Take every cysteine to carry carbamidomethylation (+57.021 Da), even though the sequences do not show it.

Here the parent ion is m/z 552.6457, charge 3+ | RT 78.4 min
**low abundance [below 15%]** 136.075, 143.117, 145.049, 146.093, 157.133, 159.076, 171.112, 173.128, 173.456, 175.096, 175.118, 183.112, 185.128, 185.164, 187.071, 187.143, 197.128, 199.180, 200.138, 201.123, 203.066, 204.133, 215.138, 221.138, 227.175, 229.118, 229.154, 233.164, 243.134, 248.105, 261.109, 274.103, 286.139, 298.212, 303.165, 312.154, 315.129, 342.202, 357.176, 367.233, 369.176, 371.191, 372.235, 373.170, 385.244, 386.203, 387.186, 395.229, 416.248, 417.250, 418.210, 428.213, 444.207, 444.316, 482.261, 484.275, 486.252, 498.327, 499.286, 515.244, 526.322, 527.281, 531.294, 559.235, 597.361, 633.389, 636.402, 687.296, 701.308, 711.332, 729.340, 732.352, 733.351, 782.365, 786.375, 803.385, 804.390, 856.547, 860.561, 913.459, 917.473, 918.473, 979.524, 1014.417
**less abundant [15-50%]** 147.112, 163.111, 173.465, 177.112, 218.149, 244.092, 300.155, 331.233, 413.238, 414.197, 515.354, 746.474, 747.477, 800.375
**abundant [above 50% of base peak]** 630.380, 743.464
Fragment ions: y1 = 147.11, y2 = 218.15, y3 = 331.23, y4 = 444.32, y5 = 515.35, y6 = 630.38, y7 = 743.46, y7^2 = 372.24, y8 = 856.55, b2 = 171.11, b3 = 286.14, b4 = 414.20, b5 = 527.28, b7 = 729.34, b8 = 800.38, b9 = 913.46, y2-H2O = 200.14, y2-NH3 = 201.12, y5-NH3 = 498.33, b7-H2O = 711.33, b8-H2O = 782.37, a2 = 143.12, a4 = 386.20, a5 = 499.29, int(AI-CO) = 157.13, int(AD-CO) = 159.08, int(AI) = 185.13, int(AD) = 187.07, int(IL-CO) = 199.18, int(SD) = 203.07, int(IL) = 227.18, int(LD) = 229.12, int(DQ) = 244.09, int(SDA) = 274.10, int(AIL) = 298.21, int(DAI) = 300.16, int(ADQ) = 315.13, int(ILD) = 342.20, int(DQI) = 357.18, int(ISDA) = 387.19, int(DAIL) = 413.24, int(ADQI) = 428.21, int(DQIS) = 444.21
Candidate: VADQISDAILDAILAK
Est. probability: 0.99
Modifications: none; Chemical formula: C73H126N18O25; Error: +0.7 ppm; Matched intensity: 64%; Bonds covered: 13 of 15; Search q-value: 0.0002

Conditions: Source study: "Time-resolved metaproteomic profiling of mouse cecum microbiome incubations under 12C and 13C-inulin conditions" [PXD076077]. Protease used: trypsin. The instrument in this experiment was Orbitrap Fusion; ions were fragmented by HCD.